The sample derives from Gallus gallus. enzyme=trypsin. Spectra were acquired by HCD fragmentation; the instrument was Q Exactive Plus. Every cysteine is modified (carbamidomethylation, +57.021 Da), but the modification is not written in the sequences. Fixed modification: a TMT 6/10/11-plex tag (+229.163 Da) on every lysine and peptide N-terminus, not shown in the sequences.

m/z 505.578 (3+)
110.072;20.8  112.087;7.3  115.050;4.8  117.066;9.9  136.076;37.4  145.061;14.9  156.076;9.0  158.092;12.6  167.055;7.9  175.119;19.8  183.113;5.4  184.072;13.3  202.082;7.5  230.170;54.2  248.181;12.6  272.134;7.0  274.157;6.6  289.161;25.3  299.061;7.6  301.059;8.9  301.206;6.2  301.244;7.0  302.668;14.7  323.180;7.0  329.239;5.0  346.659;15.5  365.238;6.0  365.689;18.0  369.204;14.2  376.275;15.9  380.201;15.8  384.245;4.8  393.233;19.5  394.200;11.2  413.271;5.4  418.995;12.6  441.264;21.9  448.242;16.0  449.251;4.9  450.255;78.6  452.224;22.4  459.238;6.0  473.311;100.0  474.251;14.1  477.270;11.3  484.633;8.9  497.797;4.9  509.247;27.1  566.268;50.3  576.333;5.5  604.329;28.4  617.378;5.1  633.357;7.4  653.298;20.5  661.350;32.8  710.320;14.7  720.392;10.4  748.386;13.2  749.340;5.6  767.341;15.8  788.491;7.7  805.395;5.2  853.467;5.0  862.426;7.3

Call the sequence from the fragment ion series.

From precursor m/z 505.578 and charge 3+, the neutral mass comes to 1513.712 Da.

For the y series, read from the C-terminus and start from water plus a proton (19.018):
y1 175.119: +156.101 = R
y ion 289.161: +114.042 = possibly N, or G + G
y ion 452.224: +163.063 = Y
y ion 509.247: +57.023 = G
y ion 566.268: +57.021 = G
y ion 653.298: +87.030 = S
y ion 710.320: +57.022 = G
y ion 767.341: +57.021 = G
Delta mass, final y ion to intact peptide (MH+): 747.38 = residues left unassigned

Take a proton (1.007) as the start and read the b series from the N-terminus:
b1 393.233: +392.226 = Y with the terminal +229.16
b2 450.255: +57.022 = G
b4 604.329: +154.074 = a gap, perhaps G + P
b5 661.350: +57.021 = G
b6 748.386: +87.036 = S
b ion 862.426: +114.040 = possibly N, or G + G

Partial sequence: YG[gap 154.074]GSGGSGGY[gap 114.042]R.

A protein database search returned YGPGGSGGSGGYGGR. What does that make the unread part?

154.074: PG, 154.074 by calculation
114.042: GG, 114.043 by calculation
Whole peptide: calculated 1513.711 Da, measured 1513.712.

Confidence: confident
What each peak is: 112.09 imm(R-NH3) | 115.05 int. GG | 117.07 int. GS-CO | 136.08 imm(Y) | 145.06 int. GS | 158.09 y1-NH3 | 175.12 y1 | 184.07 int. GGS-H2O | 202.08 int. GGS | 230.17 intact tag | 272.13 y3-NH3 | 289.16 y3 | 346.66 y8-H2O++ | 365.24 a1 | 393.23 b1 | 450.26 b2 | 452.22 y4 | 509.25 y5 | 566.27 y6 | 576.33 a4 | 604.33 b4 | 633.36 a5 | 653.30 y7 | 661.35 b5 | 710.32 y8 | 720.39 a6 | 748.39 b6 | 767.34 y9 | 862.43 b8